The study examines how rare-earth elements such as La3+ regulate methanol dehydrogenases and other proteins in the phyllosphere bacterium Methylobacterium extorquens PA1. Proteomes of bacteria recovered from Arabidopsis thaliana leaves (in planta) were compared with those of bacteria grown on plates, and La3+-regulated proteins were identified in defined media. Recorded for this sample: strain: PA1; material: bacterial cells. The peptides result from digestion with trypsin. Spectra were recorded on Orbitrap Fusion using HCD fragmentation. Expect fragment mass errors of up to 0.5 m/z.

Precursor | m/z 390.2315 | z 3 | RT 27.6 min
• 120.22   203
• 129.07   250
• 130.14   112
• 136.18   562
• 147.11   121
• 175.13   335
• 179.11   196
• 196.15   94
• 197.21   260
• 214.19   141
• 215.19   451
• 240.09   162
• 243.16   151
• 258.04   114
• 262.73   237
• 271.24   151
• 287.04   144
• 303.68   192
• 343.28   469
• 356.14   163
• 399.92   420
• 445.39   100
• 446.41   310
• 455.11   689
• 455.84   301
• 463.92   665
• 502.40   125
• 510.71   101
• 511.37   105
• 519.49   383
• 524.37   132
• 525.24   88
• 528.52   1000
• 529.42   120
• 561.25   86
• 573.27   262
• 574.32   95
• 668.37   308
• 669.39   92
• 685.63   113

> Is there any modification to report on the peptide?
No, none.

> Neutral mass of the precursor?
1167.673 Da = 3 × (m/z − 1.00728).

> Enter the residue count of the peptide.
10 amino acid residues.

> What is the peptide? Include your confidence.
IEQIGSPIRR (almost certain, 99%)

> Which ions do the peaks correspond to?
- y1, 175.13
- y7^2+, 399.92
- y8^2+, 463.92
- y9^2+, 528.52
- b2, 243.16
- a2, 215.19
- b5^2+ or y4^2+, 271.24
- y6^2+ or a3, 343.28
- y4-NH3 or b5-NH3, 524.37

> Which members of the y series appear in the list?
y1, y7, y8 and y9.

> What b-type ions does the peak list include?
b2.

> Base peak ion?
m/z 528.52 represents y9^2+, namely the last 9 residues (EQIGSPIRR), charge 2+.